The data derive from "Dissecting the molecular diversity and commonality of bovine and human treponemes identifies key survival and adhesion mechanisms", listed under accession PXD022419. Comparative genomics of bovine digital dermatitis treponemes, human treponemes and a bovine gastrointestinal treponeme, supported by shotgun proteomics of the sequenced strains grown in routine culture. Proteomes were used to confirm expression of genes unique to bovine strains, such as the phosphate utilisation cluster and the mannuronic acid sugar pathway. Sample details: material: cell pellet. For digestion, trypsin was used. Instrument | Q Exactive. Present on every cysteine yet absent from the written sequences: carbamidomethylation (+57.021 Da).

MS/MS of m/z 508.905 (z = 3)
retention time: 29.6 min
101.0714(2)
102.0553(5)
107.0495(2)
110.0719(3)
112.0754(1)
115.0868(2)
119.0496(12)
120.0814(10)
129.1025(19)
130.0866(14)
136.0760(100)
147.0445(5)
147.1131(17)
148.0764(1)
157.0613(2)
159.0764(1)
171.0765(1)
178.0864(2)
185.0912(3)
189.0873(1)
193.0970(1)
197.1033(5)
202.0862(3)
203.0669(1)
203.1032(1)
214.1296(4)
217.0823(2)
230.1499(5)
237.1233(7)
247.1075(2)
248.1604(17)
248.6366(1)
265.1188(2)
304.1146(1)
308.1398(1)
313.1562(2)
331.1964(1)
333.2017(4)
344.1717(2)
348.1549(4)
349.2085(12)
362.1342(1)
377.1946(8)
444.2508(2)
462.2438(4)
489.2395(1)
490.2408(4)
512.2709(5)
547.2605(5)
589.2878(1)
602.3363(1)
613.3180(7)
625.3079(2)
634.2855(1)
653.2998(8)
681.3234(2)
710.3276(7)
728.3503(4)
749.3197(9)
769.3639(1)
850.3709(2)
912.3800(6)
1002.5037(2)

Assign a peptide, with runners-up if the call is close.
YGRFEGSDTYTTK - 0.99

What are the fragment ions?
[(102.0553, "imm E"), (120.0814, "imm F"), (129.1025, "y1-H2O"), (130.0866, "y1-NH3"), (136.0760, "imm Y"), (147.1131, "y1"), (185.0912, "int(TT-H2O)"), (189.0873, "int(DT-CO)"), (193.0970, "a2"), (203.0669, "int(SD)"), (203.1032, "int(TT)"), (214.1296, "int(GR)"), (217.0823, "int(DT)"), (230.1499, "y2-H2O"), (237.1233, "int(TY-CO)"), (247.1075, "int(TY-H2O)"), (248.1604, "y2"), (265.1188, "int(TY)"), (304.1146, "int(SDT)"), (331.1964, "y3-H2O"), (349.2085, "y3"), (377.1946, "b3"), (490.2408, "int(GRFE)"), (512.2709, "y4"), (613.3180, "y5"), (625.3079, "a5"), (653.2998, "b5"), (681.3234, "y12++"), (710.3276, "b6"), (728.3503, "y6"), (912.3800, "b8")]

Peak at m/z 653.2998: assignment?
The identity of the m/z 653.2998 peak is b5: the first 5 residues (YGRFE), charge 1+.